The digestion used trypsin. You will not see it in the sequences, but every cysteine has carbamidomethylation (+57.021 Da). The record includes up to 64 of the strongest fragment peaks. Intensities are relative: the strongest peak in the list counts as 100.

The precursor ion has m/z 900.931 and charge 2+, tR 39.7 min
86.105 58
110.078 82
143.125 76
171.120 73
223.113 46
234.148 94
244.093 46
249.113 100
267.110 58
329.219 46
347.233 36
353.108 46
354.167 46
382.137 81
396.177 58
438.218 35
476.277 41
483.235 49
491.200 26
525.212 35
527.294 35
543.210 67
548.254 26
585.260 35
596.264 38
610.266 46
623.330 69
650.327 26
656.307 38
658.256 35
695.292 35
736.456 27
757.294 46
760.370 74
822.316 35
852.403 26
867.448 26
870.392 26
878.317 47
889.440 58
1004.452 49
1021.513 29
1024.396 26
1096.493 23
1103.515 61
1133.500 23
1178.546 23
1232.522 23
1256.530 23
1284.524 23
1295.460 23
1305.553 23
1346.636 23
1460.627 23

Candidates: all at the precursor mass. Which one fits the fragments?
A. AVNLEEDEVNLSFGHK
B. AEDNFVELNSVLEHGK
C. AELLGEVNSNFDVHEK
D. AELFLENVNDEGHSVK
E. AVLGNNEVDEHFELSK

AVLGNNEVDEHFELSK, candidate E. Matched b and y ions stand at 3 for A, 0 for B, 0 for C, 1 for D and 12 for E.

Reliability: 0.99
Marked peaks: 171.120 [b2]; 234.148 [y2]; 329.219 [y3-H2O]; 347.233 [y3]; 382.137 [int(DEH)]; 438.218 [b5-NH3]; 476.277 [y4]; 623.330 [y5]; 760.370 [y6]; 889.440 [y7]; 1004.452 [y8]; 1103.515 [y9]; 1178.546 [b11]; 1346.636 [y11]; 1460.627 [y12]